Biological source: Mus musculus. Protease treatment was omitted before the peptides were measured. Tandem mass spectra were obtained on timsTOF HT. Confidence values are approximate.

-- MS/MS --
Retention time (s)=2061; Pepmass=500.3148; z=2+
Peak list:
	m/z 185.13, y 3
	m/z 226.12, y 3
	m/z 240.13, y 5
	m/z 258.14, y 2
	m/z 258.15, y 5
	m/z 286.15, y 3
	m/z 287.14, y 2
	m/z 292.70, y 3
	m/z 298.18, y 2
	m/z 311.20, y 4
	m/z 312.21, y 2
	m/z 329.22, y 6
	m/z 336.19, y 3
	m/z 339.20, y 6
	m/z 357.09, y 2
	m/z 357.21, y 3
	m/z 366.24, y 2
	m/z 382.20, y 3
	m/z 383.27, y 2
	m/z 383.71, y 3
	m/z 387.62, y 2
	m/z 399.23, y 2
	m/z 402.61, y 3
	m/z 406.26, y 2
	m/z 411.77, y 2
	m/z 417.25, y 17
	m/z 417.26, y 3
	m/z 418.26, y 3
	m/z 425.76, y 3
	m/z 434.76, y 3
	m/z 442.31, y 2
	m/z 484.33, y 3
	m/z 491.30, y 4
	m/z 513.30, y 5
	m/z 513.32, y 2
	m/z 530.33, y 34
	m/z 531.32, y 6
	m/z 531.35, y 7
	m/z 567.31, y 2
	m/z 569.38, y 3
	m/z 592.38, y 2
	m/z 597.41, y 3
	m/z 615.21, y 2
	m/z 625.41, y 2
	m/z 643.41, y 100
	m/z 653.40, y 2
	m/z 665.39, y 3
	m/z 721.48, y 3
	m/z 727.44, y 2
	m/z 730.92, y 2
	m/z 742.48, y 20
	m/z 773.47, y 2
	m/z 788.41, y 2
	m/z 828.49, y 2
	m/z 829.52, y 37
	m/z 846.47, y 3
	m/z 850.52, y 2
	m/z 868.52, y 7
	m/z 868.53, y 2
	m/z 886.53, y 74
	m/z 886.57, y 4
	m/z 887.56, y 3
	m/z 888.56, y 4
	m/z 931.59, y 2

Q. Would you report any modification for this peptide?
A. No, nothing to report.

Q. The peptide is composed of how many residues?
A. Its length is 9 residues.

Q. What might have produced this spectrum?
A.
1. IGSVLLREL 99%

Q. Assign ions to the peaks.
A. 643.41 (y5), 886.53 (y8), 829.52 (y7), 530.33 (y4), 742.48 (y6), 417.25 (y3), 868.52 (b8), 339.20 (b4-18), 329.22 (a4), 240.13 (b3-18), 513.30 (y4-17), 491.30 (parent-18^2), 425.76 (b8-18^2), 357.21 (b4), 434.76 (b8^2), 721.48 (b7-18), 625.41 (y5-18), 406.26 (y7-18^2), 383.27 (int(LLR)), 258.14 (b3), 850.52 (b8-18), 399.23 (y3-18)

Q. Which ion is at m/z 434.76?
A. That's b8^2 at m/z 434.76, in other words the first 8 residues (IGSVLLRE), charge 2+.